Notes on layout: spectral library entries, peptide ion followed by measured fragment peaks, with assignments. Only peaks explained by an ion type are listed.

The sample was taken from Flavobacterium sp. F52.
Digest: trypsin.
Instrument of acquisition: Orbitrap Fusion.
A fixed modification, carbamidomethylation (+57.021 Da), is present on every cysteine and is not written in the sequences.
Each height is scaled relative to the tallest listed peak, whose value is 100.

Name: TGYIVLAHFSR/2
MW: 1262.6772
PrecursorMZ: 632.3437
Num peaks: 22
322.137 50 b3
356.172 7 internal AHF
357.194 6 y6-NH3^2
365.698 8 y6^2
407.227 9 a4
409.218 18 y3
415.240 13 y7^2
435.227 11 b4
469.254 8 internal LAHF
471.781 7 y8^2
506.294 19 a5
529.246 15 y4-NH3
534.294 6 b5
546.271 14 y4
553.313 18 y9^2
581.824 6 y10^2
617.314 78 y5
713.363 11 y6-NH3
730.397 100 y6
829.464 96 y7
942.545 15 y8
1105.608 6 y9
Confidence: 99%

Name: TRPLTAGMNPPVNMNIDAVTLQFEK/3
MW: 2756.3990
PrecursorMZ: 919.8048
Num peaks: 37
276.157 9 y2
423.221 16 y3
468.285 5 b4
471.742 13 b9^2
520.273 13 b10^2
520.774 13 b10^2 iso1
551.283 11 y4
568.794 13 b11^2
569.334 8 b5
609.819 13 b12-NH3^2
618.330 27 b12^2
640.373 4 b6
653.309 6 internal PPVNMN
675.352 34 b13^2
697.398 8 b7
740.870 26 b14^2
761.878 4 y13^2
762.378 8 y13^2 iso1
765.409 40 y6
797.891 23 b15^2
828.434 11 b8
845.917 12 b16-NH3^2
854.430 46 b16^2
864.479 22 y7
899.946 14 y16-NH3^2
908.466 95 y16^2
914.134 41 precursor-NH3^3
935.522 14 y8
942.478 100 b9
947.463 12 b18^2
947.969 20 b18^2 iso1
988.487 7 b19-NH3^2
997.003 6 b19^2
1039.008 5 b20-NH3^2
1050.545 34 y9
1163.625 4 y10
1277.681 6 y11
Confidence: 99%

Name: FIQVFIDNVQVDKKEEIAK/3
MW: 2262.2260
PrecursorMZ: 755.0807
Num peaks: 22
233.166 16 a2
242.151 6 internal IQ
261.163 7 b2
389.219 46 b3
460.290 7 a4
488.286 24 b4
589.321 10 y5
594.329 5 y10^2
625.677 5 y16^3
635.349 6 b5
700.894 12 y12^2
706.057 7 y18^3
749.411 7 precursor-NH3^3
758.404 33 y13^2
814.947 36 y14^2
879.971 6 y15-NH3^2
888.476 82 y15^2
938.011 100 y16^2
993.029 6 y17-H2O^2
993.532 28 y17-NH3^2
1002.039 69 y17^2
1058.574 5 y18^2
Confidence: 99%

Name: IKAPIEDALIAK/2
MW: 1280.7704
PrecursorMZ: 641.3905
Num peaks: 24
218.154 5 y2
242.190 12 b2
295.215 7 b3-H2O
313.223 22 b3
411.222 2 b8-NH3^2
428.246 2 y8-NH3^2
436.759 2 y8^2
444.322 5 y4
455.210 3 internal PIED
485.284 25 y9^2
515.352 3 y5
520.801 26 y10^2
526.247 16 internal PIEDA
584.849 36 y11^2
630.381 5 y6
639.334 25 internal PIEDAL
759.418 16 y7
838.471 3 b8
872.504 8 y8
951.552 7 b9
969.557 100 y9
1022.588 2 y10-H2O
1040.595 58 y10
1064.647 2 b10
Confidence: 99%